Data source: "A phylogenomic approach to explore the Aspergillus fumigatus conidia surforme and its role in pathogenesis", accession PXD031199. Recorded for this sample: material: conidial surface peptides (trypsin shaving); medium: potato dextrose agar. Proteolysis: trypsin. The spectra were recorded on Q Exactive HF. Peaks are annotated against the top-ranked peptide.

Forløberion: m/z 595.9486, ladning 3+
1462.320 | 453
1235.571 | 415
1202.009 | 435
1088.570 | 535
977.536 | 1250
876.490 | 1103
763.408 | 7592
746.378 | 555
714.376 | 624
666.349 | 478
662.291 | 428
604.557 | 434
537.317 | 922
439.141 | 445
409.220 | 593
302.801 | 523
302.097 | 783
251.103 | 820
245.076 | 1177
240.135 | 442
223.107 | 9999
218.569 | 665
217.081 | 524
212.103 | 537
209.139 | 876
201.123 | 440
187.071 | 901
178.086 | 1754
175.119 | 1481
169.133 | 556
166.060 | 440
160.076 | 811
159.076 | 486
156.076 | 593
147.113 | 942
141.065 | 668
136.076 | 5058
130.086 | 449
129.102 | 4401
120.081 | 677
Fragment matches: y1 +R at 175.119; y3 +YA at 409.220; y4 +K at 537.317; y5 +E at 666.349; y6 +P at 763.408; y7 +I at 876.490; y8 +T at 977.536; b2 +SY at 251.103; y6-NH3 at 746.378; y9-NH3 at 1088.570; a2 at 223.107; internal-GE-CO at 159.076; internal-GE at 187.071; internal-ED-CO at 217.081; internal-ED at 245.076; internal-GED at 302.097; immonium Y at 136.076
Peptide matches:
1) SYGEDEQTIPEKYAR (prob. 99%)
Mods: none
Precursor mass error: +1.3 ppm
Bond coverage: 8 of 14
Neutral mass: 1784.824 Da
Peptide ends: one end was not made by the enzyme